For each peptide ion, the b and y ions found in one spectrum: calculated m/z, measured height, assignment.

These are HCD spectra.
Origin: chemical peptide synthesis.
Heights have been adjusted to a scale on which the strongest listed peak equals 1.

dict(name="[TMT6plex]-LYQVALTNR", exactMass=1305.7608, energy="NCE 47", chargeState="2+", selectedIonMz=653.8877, ions=[(175.119,0.68,"y1"),(289.162,0.15,"y2"),(343.254,0.65,"b1"),(390.210,0.11,"y3"),(503.294,0.08,"y4"),(506.318,0.54,"b2"),(574.331,0.12,"y5"),(634.376,1.00,"b3"),(673.399,0.09,"y6"),(733.445,0.38,"b4"),(801.458,0.06,"y7"),(804.482,0.24,"b5"),(917.566,0.02,"b6"),(964.521,0.09,"y8")])

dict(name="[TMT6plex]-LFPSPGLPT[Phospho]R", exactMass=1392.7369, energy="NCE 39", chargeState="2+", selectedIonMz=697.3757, ions=[(175.119,0.24,"y1"),(343.254,1.00,"b1"),(490.323,0.81,"b2"),(587.375,0.04,"b3"),(674.407,0.24,"b4"),(828.482,0.27,"b6"),(941.566,0.26,"b7")])

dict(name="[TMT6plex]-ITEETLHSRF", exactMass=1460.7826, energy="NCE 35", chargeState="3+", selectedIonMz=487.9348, ions=[(166.086,0.05,"y1"),(273.643,0.59,"y4++"),(322.187,0.05,"y2"),(330.185,0.11,"y5++"),(343.254,0.19,"b1"),(380.709,0.03,"y6++"),(409.219,0.53,"y3"),(444.302,0.25,"b2"),(546.278,1.00,"y4"),(560.275,0.02,"y9++"),(573.345,0.58,"b3"),(659.362,0.25,"y5"),(702.387,0.60,"b4"),(760.410,0.17,"y6"),(803.435,0.49,"b5"),(916.519,0.08,"b6"),(1119.543,0.03,"y9")])

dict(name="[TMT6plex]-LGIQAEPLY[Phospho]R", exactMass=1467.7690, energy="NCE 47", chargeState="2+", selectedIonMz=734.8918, ions=[(175.119,0.98,"y1"),(343.254,0.51,"b1"),(400.276,1.00,"b2"),(418.149,0.17,"y2"),(513.360,0.60,"b3"),(628.285,0.79,"y4"),(641.418,0.67,"b4"),(712.456,0.30,"b5"),(757.328,0.03,"y5"),(828.365,0.06,"y6"),(841.498,0.26,"b6"),(1126.529,0.06,"y9")])

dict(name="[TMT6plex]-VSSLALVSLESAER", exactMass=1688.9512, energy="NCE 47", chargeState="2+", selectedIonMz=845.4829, ions=[(175.119,1.00,"y1"),(304.162,0.08,"y2"),(329.239,0.55,"b1"),(375.199,0.10,"y3"),(416.271,0.39,"b2"),(462.231,0.43,"y4"),(503.303,0.56,"b3"),(591.273,0.05,"y5"),(616.387,0.53,"b4"),(687.424,0.89,"b5"),(704.357,0.04,"y6"),(791.389,0.06,"y7"),(800.508,0.32,"b6"),(890.458,0.04,"y8"),(899.576,0.06,"b7"),(986.608,0.03,"b8"),(1003.542,0.03,"y9"),(1074.579,0.04,"y10"),(1187.663,0.01,"y11"),(1274.695,0.01,"y12"),(1361.727,0.04,"y13")])

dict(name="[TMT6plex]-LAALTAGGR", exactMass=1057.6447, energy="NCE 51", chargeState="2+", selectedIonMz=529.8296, ions=[(175.119,1.00,"y1"),(232.140,0.12,"y2"),(289.162,0.07,"y3"),(343.254,0.56,"b1"),(360.199,0.18,"y4"),(414.291,0.73,"b2"),(461.247,0.07,"y5"),(485.328,0.96,"b3"),(598.413,0.23,"b4"),(699.460,0.07,"b5"),(716.405,0.09,"y8")])